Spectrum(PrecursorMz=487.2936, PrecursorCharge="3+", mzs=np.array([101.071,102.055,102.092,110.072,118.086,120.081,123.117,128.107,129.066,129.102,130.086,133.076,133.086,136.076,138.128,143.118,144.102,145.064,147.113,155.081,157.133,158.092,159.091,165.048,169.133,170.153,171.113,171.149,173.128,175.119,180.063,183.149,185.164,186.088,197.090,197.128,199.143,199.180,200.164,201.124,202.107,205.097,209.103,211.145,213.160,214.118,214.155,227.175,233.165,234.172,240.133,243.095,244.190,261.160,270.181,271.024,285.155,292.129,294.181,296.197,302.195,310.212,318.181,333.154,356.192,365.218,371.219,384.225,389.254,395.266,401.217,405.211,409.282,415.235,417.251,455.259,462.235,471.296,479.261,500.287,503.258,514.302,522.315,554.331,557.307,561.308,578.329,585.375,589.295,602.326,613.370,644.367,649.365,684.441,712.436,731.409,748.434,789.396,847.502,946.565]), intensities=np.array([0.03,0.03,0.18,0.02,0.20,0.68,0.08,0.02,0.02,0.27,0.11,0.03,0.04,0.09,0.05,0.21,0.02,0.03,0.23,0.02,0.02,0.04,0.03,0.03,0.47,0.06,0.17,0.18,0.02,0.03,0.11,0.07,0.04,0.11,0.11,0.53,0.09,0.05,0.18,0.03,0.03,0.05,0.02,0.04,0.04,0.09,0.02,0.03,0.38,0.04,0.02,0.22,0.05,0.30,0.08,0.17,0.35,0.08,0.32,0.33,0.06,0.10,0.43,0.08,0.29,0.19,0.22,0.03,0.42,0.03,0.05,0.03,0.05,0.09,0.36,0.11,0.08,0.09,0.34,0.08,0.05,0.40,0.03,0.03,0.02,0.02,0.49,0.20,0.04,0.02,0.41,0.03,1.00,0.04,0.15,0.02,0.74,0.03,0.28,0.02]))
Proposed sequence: LFGVPVVVAVNAFK
Estimated confidence: 0.99
Alternatives: none close
Modifications: none; Molecular formula: C72H114N16O16; Calculated monoisotopic mass: 1458.8599 Da; Error: -0.6 ppm; Bond coverage: 12 of 13; Taxon: Danio rerio; Neutral mass: 1458.859 Da; Order not fixed by the main ion series: L1-F2
Explained peaks: 120.081: immonium F, 129.102: y(1)-H2O, 130.086: y(1)-NH3, 143.118: internal-VA-CO, 147.113: y(1), 158.092: internal-NA-CO, 169.133: internal-VP-CO, 171.113: internal-VA, 171.149: internal-VV-CO, 186.088: internal-NA, 197.128: internal-VP, 199.143: internal-VV, 205.097: internal-FG, 214.118: internal-VN, 233.165: a(2), 240.133: y(4)^2+, 261.160: b(2), 270.181: internal-VVA, 285.155: internal-AVN, 294.181: y(2), 296.197: internal-VPV, 318.181: b(3), 333.154: internal-NAF, 356.192: internal-AVNA, 365.218: y(3), 384.225: internal-VAVN, 389.254: a(4), 395.266: internal-VPVV, 401.217: internal-FGVP, 417.251: b(4), 462.235: y(4)-NH3, 479.261: y(4), 514.302: b(5), 522.315: y(10)^2+, 561.308: y(5)-NH3, 578.329: y(5), 585.375: a(6), 613.370: b(6), 649.365: y(6), 684.441: a(7), 712.436: b(7), 731.409: y(7)-NH3, 748.434: y(7), 847.502: y(8), 946.565: y(9)

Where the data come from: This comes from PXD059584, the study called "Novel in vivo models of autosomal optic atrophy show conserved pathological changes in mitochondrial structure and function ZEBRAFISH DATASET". Source organism: Danio rerio. Conditions of this sample: material: larval heads. The digest was prepared with trypsin. Mass spectrometer: Q Exactive. Note that fragments of known charge are reported as if singly charged.